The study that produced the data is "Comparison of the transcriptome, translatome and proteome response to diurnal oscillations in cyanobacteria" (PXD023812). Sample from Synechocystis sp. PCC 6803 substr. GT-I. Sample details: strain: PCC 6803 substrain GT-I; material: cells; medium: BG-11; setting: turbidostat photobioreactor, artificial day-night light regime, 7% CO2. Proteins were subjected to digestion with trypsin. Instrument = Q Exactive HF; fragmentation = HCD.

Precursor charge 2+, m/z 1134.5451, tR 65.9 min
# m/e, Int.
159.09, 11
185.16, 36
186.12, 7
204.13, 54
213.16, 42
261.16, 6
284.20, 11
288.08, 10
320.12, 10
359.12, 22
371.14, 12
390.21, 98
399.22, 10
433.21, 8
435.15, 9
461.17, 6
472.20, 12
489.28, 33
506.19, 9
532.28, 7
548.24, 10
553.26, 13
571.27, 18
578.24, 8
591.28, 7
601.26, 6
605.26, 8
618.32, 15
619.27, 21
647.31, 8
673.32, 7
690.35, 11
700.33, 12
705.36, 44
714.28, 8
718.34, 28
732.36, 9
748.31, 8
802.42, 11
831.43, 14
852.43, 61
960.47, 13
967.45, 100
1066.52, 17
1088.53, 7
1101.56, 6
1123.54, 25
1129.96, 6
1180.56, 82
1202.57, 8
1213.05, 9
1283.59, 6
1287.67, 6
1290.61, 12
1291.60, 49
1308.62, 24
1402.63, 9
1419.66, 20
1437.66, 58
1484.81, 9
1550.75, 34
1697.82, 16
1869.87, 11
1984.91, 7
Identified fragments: 204.13 -> y2, 390.21 -> y3, 489.28 -> y4, 618.32 -> y5, 705.36 -> y6, 852.43 -> y7, 967.45 -> y8, 1066.52 -> y9, 1123.54 -> y10, 1180.56 -> y11, 1308.62 -> y12, 1437.66 -> y13, 1550.75 -> y14, 1697.82 -> y15, 1869.87 -> y17, 1984.91 -> y18, 213.16 -> b2, 284.20 -> b3, 399.22 -> b4, 571.27 -> b6, 718.34 -> b7, 831.43 -> b8, 960.47 -> b9, 1088.53 -> b10, 1202.57 -> b12, 186.12 -> y2-H2O, 1290.61 -> y12-H2O, 1291.60 -> y12-NH3, 1419.66 -> y13-H2O, 553.26 -> b6-H2O, 700.33 -> b7-H2O, 185.16 -> a2, 690.35 -> a7, 261.16 -> internal FL, 288.08 -> internal DGD, 320.12 -> internal GDF, 359.12 -> internal ADGD, 433.21 -> internal GDFL, 435.15 -> internal DGDF, 159.09 -> imm(W)
Potential peptides: {"VLADGDFLEQGGVN(+0.98)FSEVWGK": "99%"}
Error: +0.4 ppm
Cleavages seen: 17 of 20
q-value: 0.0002
From protein: Oxygen-dependent coproporphyrinogen-III oxidase (hemF, P72848)
Protein's organism: Synechocystis sp.
Observed mass: 2267.076 Da
Order not shown by the fragments: V1-L2, G5-D6, G20-K21